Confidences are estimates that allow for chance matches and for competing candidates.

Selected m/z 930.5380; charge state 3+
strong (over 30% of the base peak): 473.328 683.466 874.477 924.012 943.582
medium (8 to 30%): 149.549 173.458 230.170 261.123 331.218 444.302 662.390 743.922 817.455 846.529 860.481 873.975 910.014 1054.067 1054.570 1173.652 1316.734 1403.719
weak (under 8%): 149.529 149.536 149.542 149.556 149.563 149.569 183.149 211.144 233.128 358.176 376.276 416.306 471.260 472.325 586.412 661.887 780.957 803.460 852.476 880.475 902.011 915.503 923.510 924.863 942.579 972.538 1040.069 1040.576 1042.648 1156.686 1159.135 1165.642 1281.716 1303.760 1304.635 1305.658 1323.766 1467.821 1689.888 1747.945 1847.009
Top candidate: (tmt)-TLPFYK(tmt)DYFNVPYPLPK(tmt)
Probability: 0.99
Molecular formula: C130[13C]12H208N23[15N]3O31
Share of listed intensity explained: 78%
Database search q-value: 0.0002
Observed mass: 2788.592 Da
Order not shown by the fragments: P3-D7
Interpreted peaks: 376.276 (y1) | 473.328 (y2) | 586.412 (y3) | 683.466 (y4) | 846.529 (y5) | 943.582 (y6) | 1042.648 (y7) | 1156.686 (y8) | 1303.760 (y9) | 1173.652 (y15++) | 331.218 (b1) | 444.302 (b2) | 1323.766 (b7) | 662.390 (b7++) | 743.922 (b8++) | 817.455 (b9++) | 1747.945 (b10) | 874.477 (b10++) | 1847.009 (b11) | 924.012 (b11++) | 972.538 (b12++) | 1054.067 (b13++) | 1159.135 (b15++) | 915.503 (b11-NH3++) | 416.306 (a2) | 924.863 (prec-NH3+++) | 183.149 (LP-CO internal) | 211.144 (LP internal) | 233.128 (PY-CO internal) | 261.123 (PY internal) | 358.176 (PYP internal) | 471.260 (PYPL internal) | 880.475 (PFYK(tmt)D internal) | 230.170 (intact tag) | 1054.570 (b13++ 13C)

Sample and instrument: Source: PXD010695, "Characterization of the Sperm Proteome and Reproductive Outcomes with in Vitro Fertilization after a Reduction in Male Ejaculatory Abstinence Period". The origin of the sample is Homo sapiens. Proteolysis was carried out with trypsin. Spectra were recorded on Orbitrap Fusion using HCD fragmentation.